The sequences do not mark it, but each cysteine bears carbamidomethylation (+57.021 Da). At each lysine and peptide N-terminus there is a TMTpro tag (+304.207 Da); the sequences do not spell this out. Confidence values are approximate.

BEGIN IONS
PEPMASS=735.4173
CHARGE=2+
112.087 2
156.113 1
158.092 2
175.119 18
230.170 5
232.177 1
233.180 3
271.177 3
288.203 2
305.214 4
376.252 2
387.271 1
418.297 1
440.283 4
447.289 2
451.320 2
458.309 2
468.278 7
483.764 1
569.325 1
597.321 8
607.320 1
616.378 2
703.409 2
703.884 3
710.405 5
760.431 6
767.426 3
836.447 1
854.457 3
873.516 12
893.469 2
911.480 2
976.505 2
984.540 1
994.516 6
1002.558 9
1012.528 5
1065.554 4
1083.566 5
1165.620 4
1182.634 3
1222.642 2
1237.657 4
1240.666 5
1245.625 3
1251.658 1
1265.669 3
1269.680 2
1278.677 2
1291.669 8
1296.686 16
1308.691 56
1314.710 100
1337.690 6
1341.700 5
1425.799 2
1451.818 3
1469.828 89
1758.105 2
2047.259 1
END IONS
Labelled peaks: imm(R-NH3) at 112.087; y1-NH3 at 158.092; y1 at 175.119; y2-NH3 at 271.177; y2 at 288.203; cleaved tag at 305.214; y3 at 387.271; a1 at 440.283; y4 at 458.309; b1 at 468.278; a2 at 569.325; b2 at 597.321; y6 at 616.378; y7 at 703.409; b3 at 710.405; y8 at 760.431; b4 at 767.426; b5-H2O at 836.447; b5 at 854.457; y9 at 873.516; b6-H2O at 893.469; b6 at 911.480; y10-H2O at 984.540; b7-H2O at 994.516; y10 at 1002.558; b7 at 1012.528; b8-H2O at 1065.554; b8 at 1083.566; b9 at 1182.634; precursor at 1469.828
Best hit: YELGSGTAVLR
Certainty: 99%
Lower-ranked matches: nothing close
Modified residues: only the fixed ones | Theoretical neutral mass: 1468.8210 Da | Mass error: -0.7 ppm | Intensity explained: 46% | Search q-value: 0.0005 | Order not shown by the fragments: none

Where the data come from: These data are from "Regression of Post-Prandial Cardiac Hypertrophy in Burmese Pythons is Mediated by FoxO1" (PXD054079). organism=Python bivittatus. Recorded for this sample: material: heart ventricle tissue; mixed: pooled feeding timepoints (TMT multiplex). The protease here was trypsin. MS instrument: Q Exactive HF-X. Charge deconvolution was applied to those fragments whose charge was readable.